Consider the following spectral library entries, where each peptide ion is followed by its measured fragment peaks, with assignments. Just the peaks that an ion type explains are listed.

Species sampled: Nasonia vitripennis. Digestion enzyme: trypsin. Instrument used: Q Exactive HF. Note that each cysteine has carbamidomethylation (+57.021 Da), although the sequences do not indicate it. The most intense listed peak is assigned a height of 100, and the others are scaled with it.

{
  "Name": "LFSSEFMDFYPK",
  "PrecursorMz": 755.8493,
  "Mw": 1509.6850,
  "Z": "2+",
  "mz": [120.081, 129.102, 130.086, 136.076, 147.113, 207.112, 226.155, 233.164, 235.107, 244.165, 261.159, 407.229, 554.296, 669.321, 800.358, 947.428, 1163.511, 1250.538],
  "I": [100, 44, 12, 42, 25, 10, 7, 69, 10, 36, 26, 14, 26, 8, 8, 13, 8, 26],
  "ion": ["F immonium", "y1-H2O", "y1-NH3", "Y immonium", "y1", "int FS-CO", "y2-H2O", "a2", "int FS", "y2", "b2", "y3", "y4", "y5", "y6", "y7", "y9", "y10"]
}
Certainty: near certain, 99%

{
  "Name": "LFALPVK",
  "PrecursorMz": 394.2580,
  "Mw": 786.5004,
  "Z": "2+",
  "mz": [70.066, 72.081, 84.081, 86.097, 120.081, 129.102, 130.087, 147.113, 157.134, 169.133, 185.129, 197.128, 219.113, 233.165, 261.159, 282.182, 332.197, 343.234, 456.318, 527.354, 674.425],
  "I": [7, 8, 7, 100, 55, 11, 4, 15, 3, 4, 2, 6, 2, 40, 9, 2, 2, 30, 3, 21, 6],
  "ion": ["P immonium", "V immonium", "K-NH3 immonium", "L/I immonium", "F immonium", "y1-H2O", "y1-NH3", "y1", "int AL-CO", "int PV-CO", "int AL", "int PV", "int FA", "a2", "b2", "int ALP", "b3", "y3", "y4", "y5", "y6"]
}
Certainty: very likely, 95%